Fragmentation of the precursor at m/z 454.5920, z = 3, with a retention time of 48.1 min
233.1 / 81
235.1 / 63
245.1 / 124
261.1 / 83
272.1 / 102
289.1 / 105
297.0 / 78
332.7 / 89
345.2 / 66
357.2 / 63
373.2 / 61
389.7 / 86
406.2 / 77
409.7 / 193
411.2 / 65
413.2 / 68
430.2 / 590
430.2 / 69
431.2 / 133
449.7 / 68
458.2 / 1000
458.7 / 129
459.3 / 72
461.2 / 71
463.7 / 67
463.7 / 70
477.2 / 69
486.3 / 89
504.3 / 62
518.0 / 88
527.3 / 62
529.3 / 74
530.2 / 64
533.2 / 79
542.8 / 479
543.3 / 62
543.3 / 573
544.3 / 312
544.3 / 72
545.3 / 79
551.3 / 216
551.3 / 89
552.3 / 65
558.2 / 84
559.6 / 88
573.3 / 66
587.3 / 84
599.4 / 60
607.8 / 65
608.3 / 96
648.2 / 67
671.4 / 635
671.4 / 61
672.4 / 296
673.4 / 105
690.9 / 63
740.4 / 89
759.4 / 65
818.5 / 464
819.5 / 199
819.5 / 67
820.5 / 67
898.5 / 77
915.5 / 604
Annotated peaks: 272.1: y2 +PR; 430.2: y4 +SA; 543.3: y5 +L; 671.4: y6 +K; 818.5: y7 +F; 409.7: y7(2+); 915.5: y8 +P; 458.2: y8(2+); 551.3: y9(2+) +W; 608.3: y10(2+) +L; 261.1: b2 +FL; 413.2: y4-NH3; 898.5: y8-NH3; 233.1: a2
Assignment: FLWPFKLSAPR, probability 0.99
Formula: C69H100N16O13
Monoisotopic mass: 1360.7656 Da
Precursor mass error: -8.4 ppm
Explained intensity: 50%
Bond coverage: 8 of 10
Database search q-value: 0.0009
Measured neutral mass: 1360.754 Da
Residues the ladder does not order: S8-A9, P10-R11

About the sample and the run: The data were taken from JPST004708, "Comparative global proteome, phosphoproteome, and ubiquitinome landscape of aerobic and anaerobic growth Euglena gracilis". Species sampled: Euglena gracilis. The protein sample was treated with trypsin for digestion. Fragment tolerance: 0.5 m/z.